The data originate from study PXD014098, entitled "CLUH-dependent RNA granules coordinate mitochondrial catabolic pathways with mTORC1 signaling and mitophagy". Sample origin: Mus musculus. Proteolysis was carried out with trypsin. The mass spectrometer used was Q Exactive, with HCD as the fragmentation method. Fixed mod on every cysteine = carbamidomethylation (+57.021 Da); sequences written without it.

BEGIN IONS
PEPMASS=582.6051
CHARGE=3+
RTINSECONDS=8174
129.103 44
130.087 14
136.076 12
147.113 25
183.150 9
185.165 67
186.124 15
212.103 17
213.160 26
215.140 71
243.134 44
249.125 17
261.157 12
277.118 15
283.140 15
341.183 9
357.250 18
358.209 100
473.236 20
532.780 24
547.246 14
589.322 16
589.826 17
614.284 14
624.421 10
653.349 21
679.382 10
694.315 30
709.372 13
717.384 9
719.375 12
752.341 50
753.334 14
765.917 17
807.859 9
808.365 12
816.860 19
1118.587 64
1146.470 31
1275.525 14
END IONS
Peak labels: [(129.103, "y1-18"), (130.087, "y1-17"), (147.113, "y1"), (212.103, "int. PN"), (215.140, "a2"), (243.134, "b2"), (249.125, "int. EF-28"), (261.157, "y2"), (277.118, "int. EF"), (341.183, "y3-17"), (358.209, "y3"), (473.236, "y4"), (614.284, "y11^2"), (719.375, "y6"), (752.341, "y13^2"), (807.859, "y14-18^2"), (808.365, "y14-18^2 M+1"), (816.860, "y14^2")]
Peptide call: IEFEGQSVDFVDPNK and a sodium ion in place of a proton (+21.982 Da), position not fixed by the fragments
Estimated confidence: high, 90%
Not ruled out: none in contention
Protein match: Carbamoyl-phosphate synthase [ammonia], mitochondrial (Cps1, Q8C196); Protein positions: 183-197; Taxon: Mus musculus; Observed mass: 1744.793 Da